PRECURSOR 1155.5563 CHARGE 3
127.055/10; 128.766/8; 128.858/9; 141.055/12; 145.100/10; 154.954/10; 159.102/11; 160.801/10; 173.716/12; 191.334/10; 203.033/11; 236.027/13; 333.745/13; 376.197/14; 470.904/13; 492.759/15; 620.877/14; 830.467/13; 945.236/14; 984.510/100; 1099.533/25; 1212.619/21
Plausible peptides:
* TVEDNGMLRFEVDNM[+15.9949]IVC[+57.0215]LIDPNTAPLSER | 30%
* TVEDNGM[+15.9949]LRFEVDNMIVC[+57.0215]LIDPNTAPLSER | 30%
Fragment annotation (best match):
984.510,y(9)
492.759,y(9)++
1099.533,y(10)
1212.619,y(11)

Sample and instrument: Proteins were digested with trypsin. Source instrument: Q Exactive.